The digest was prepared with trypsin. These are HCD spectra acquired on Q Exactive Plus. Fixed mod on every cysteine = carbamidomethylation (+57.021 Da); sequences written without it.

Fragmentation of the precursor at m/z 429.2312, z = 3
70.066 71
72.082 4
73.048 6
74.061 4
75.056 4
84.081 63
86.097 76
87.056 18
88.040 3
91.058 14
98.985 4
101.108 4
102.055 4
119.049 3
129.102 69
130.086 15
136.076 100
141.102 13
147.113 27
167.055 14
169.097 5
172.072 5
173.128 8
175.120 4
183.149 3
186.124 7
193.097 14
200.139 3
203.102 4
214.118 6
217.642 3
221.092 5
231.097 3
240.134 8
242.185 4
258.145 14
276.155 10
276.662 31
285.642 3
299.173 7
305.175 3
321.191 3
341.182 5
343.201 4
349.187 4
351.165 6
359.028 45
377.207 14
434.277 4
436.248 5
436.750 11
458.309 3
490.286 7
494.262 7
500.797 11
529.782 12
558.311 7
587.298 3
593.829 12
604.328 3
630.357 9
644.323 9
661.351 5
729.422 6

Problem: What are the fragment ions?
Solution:
147.11  y1
74.06  y1^2+
276.16  y2
377.21  y3
490.29  y4
604.33  y5
661.35  y6
242.19  b2
129.10  y1-18
130.09  y1-17
258.15  y2-18
587.30  y5-17
644.32  y6-17
141.10  b3-18^2+
349.19  int KGY
84.08  Imm-K-17
86.10  Imm-L/I
87.06  Imm-N
101.11  Imm-K
102.06  Imm-E
136.08  Imm-Y

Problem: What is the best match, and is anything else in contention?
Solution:
1) LKGYYGNLTEK (99%)

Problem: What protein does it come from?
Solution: Small ribosomal subunit protein uS4 (rpsD, B8H053), residues 58 to 68.

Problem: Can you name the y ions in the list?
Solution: y1, y2, y3, y4, y5 and y6.

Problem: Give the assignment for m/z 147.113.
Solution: The peak at m/z 147.113 is y1: the last residue (K), charge 1+.